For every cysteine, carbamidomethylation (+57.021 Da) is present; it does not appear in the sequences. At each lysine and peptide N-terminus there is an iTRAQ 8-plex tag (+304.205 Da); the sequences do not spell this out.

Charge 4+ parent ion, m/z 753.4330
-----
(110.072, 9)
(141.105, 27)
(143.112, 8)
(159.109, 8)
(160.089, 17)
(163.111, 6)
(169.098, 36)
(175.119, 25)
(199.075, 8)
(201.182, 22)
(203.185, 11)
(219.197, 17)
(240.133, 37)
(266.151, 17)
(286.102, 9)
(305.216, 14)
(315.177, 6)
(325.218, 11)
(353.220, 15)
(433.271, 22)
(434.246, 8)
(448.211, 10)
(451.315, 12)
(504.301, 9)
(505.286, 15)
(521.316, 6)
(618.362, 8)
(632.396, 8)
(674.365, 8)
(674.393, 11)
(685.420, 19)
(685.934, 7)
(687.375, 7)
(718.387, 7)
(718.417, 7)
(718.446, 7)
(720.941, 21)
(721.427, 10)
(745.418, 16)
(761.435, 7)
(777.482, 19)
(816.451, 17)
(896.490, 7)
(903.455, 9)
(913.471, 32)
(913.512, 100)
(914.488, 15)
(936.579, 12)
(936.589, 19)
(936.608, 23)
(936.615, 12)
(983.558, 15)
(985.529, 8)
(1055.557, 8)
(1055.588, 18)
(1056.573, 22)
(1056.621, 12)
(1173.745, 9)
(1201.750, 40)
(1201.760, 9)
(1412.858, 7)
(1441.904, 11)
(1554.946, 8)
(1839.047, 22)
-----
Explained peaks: y1+ at 175.119, int(APA) at 240.133, int(PPA) at 266.151, int(PAAI) at 353.220, b1+ at 433.271, y4+ at 448.211, b2+ at 504.301, y6+ at 674.393, b8++ at 685.420, b9++ at 720.941, y7+ at 745.418, b10++ at 777.482, y8+ at 816.451, y9-NH3+ at 896.490, y9+ at 913.512, b3+ at 936.608, y11+ at 1055.588, b6+ at 1201.750, b13-H2O+ at 1839.047
Interpretation: QAKPPAPAAISESVAAPAALLSADR
Reliability: 0.99
Modified residues: only the fixed ones
Formula: C119[13C]14H224N36[15N]2O40
Error: -1.4 ppm
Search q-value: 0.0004
Source protein: Anillin (Anln, Q8K298)
Taxon: Mus musculus
Neutral mass: 3009.703 Da
Residues whose order the peaks leave open: P4-A6, P7-A8, S11-V14, S22-D24

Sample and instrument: The sample originates from Mus musculus. The sample: material: cultured fibroblast cells; time: 24 h treatment; medium: DMEM with 10% fetal bovine serum; mixed in run: normal NIH-3T3 and Ras-transformed NIH-3T3 cells treated with vehicle (DMSO), geldanamycin, PU-H71 or pochoxime A. The enzyme used for digestion was trypsin. Mass spectrometer: TripleTOF 5600.